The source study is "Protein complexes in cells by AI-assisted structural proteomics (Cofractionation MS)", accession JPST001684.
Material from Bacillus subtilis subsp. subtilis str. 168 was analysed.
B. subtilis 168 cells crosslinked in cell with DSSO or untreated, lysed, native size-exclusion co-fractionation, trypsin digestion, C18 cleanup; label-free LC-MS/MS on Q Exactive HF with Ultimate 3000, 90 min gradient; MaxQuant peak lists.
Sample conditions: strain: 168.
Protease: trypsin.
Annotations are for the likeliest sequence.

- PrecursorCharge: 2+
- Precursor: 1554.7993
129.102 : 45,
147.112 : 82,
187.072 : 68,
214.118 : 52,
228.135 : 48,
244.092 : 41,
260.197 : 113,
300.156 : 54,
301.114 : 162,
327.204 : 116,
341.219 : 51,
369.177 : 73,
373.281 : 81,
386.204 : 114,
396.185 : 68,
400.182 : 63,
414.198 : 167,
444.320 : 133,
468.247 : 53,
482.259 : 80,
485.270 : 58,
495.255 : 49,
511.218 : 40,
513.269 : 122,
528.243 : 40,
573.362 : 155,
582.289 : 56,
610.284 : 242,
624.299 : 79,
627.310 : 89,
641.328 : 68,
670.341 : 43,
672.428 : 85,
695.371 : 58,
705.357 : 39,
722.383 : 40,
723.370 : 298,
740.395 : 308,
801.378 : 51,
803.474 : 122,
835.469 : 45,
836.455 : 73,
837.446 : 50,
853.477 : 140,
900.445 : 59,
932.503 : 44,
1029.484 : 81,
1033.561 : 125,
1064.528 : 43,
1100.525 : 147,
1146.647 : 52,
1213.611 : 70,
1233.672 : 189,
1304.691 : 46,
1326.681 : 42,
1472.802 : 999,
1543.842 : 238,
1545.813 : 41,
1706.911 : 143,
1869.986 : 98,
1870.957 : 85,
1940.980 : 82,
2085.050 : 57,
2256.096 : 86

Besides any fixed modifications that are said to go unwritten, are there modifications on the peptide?
No modifications to list.

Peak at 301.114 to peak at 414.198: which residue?
A residue mass of 113.084, that of leucine or isoleucine (L/I), matches the observed gap of 113.084.

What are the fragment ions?
m/z 147.112: y1
m/z 260.197: y2
m/z 373.281: y3
m/z 444.320: y4
m/z 573.362: y5
m/z 672.428: y6
m/z 803.474: y7
m/z 932.503: y8
m/z 1033.561: y9
m/z 1146.647: y10
m/z 1233.672: y11
m/z 1472.802: y14
m/z 1543.842: y15
m/z 1706.911: y16
m/z 1869.986: y17
m/z 1940.980: y18
m/z 2085.050: y20
m/z 2256.096: y22
m/z 301.114: b4
m/z 414.198: b5
m/z 513.269: b6
m/z 627.310: b7
m/z 740.395: b8
m/z 853.477: b9
m/z 129.102: y1-18
m/z 396.185: b5-18
m/z 495.255: b6-18
m/z 610.284: b7-17
m/z 722.383: b8-18
m/z 723.370: b8-17
m/z 835.469: b9-18
m/z 836.455: b9-17
m/z 1064.528: b12-17
m/z 386.204: a5
m/z 485.270: a6
m/z 1545.813: p-18(2+)
m/z 187.072: internal-GE
m/z 214.118: internal-VN
m/z 228.135: internal-NL
m/z 244.092: internal-GGE
m/z 300.156: internal-GEI
m/z 327.204: internal-IVN
m/z 341.219: internal-NLL

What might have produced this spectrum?
GGGEIVNLLGNGSAYYAPAASLTEMVEAILK
Confidence: almost certain